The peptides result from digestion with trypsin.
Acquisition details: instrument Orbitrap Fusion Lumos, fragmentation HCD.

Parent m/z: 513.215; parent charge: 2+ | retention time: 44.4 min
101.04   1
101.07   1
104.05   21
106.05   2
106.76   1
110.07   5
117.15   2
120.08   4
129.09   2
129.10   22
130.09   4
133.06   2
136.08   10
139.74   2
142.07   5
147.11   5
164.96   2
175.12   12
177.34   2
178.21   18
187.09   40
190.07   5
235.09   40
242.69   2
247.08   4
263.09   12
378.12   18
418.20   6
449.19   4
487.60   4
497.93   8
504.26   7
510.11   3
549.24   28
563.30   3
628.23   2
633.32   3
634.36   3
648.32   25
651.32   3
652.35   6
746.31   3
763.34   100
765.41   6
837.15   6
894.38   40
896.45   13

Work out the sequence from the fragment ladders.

Precursor at m/z 513.215 and 2+, hence neutral mass 1024.415 Da.

The y ladder begins at 19.018 (water plus a proton) and is read from the C-terminus:
y1 175.12: +156.10 = R
y3 418.20: +243.08 = a mass that would fit D + Q, or E + N
y4 549.24: +131.04 = M
y5 648.32: +99.08 = V
y6 763.34: +115.02 = D
y7 894.38: +131.04 = M
The gap from the last y ion to the whole peptide (MH+) is 131.04, which corresponds to M

b series from the N-terminal end, starting value H+ (1.007):
b2 263.09: +262.08 = a mass that would fit D + F, or M + M
b3 378.12: +115.03 = D

That gives MMDVM[243.08 Da]R; these steps do not settle the rest.

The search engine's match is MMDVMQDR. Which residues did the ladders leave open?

QD accounts for the 243.08 gap (calc. 243.086).
Whole peptide: calculated 1024.414 Da, measured 1024.415.

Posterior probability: 0.99
Matched peaks:
y6	763.34
y7	894.38
a2	235.09
y4	549.24
y5	648.32
immonium M	104.05
b3	378.12
b2	263.09
y1	175.12
y3	418.20
int(MD)	247.08
y6-NH3	746.31
immonium Q	101.07